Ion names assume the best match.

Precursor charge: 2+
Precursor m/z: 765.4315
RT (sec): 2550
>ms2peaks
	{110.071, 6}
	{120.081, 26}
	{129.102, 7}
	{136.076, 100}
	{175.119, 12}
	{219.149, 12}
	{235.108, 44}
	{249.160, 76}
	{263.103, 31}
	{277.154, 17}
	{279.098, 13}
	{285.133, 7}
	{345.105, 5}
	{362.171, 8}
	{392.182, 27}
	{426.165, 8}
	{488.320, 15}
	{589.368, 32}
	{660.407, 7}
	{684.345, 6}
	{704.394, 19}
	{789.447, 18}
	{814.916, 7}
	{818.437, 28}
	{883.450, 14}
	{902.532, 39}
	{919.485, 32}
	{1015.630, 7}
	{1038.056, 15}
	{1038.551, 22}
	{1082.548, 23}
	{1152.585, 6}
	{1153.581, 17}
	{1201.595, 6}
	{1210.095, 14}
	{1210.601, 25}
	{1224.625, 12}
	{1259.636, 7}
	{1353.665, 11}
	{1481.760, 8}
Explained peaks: 175.119 y1, 660.407 y6, 789.447 y7, 902.532 y8, 1015.630 y9
ID: LATDNIIETVTALR
Estimated confidence: probable, 90%
Mods: none | Elemental formula: C66H116N18O23 | Theoretical neutral mass: 1528.8461 Da | Mass error: +1.6 ppm | Share of listed intensity explained: 11% | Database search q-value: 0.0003 | Source protein: 4-hydroxyphenylpyruvate dioxygenase (Celly_1077, F0REV1) | Residues: 272-285 | Taxon: Cellulophaga lytica

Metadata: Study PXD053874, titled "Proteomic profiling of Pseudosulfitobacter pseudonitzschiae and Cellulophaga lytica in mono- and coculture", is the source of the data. The study's record names Cellulophaga lytica and Pseudosulfitobacter pseudonitzschiae. Sample details: material: cells from agar colonies; medium: RMAR agar (1.2% agar). Proteolysis was carried out with trypsin. Recorded with HCD fragmentation (instrument: Orbitrap Exploris 480).